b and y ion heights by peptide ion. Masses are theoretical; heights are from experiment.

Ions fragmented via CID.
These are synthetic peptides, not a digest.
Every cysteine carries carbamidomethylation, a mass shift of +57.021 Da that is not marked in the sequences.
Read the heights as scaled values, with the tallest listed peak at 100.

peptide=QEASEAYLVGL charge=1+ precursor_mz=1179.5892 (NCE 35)
> 329.146 1 [b3]
> 545.220 2 [b5]
> 564.339 4 [y5]
> 616.257 4 [b6]
> 635.376 7 [y6]
> 764.419 9 [y7]
> 779.321 8 [b7]
> 851.451 2 [y8]
> 892.405 28 [b8]
> 922.488 2 [y9]
> 991.473 100 [b9]
> 1048.495 30 [b10]

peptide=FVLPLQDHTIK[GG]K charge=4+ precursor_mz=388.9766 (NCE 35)
> 147.113 1 [y1]
> 247.144 16 [b2]
> 285.828 1 [y6³⁺]
> 328.514 7 [y7³⁺]
> 360.228 9 [b3]
> 366.208 2 [y8³⁺]
> 370.724 14 [y5²⁺]
> 398.559 14 [y9³⁺]
> 428.238 34 [y6²⁺]
> 436.254 100 [y10³⁺]
> 457.281 34 [b4]
> 469.277 2 [y11³⁺]
> 469.598 1 [b11³⁺]
> 475.758 3 [b8²⁺]
> 492.267 44 [y7²⁺]
> 548.809 6 [y8²⁺]
> 570.365 5 [b5]
> 597.336 16 [y9²⁺]
> 603.382 1 [y4]

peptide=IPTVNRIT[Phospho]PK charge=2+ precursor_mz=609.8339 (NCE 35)
> 211.144 3 [b2]
> 244.166 44 [y2]
> 312.192 3 [b3]
> 341.206 3 [b6²⁺]
> 347.686 2 [y5²⁺]
> 397.748 2 [b7²⁺]
> 404.707 1 [y6²⁺]
> 411.260 3 [b4]
> 425.180 33 [y3]
> 454.242 6 [y7²⁺]
> 488.255 4 [b8²⁺]
> 504.766 55 [y8²⁺]
> 525.303 5 [b5]
> 536.781 5 [b9²⁺]
> 538.264 7 [y4]
> 553.292 100 [y9²⁺]
> 681.404 10 [b6]
> 694.365 1 [y5]
> 794.488 29 [b7]
> 808.408 8 [y6]
> 907.476 3 [y7]
> 975.502 10 [b8]
> 1008.524 11 [y8]
> 1072.555 2 [b9]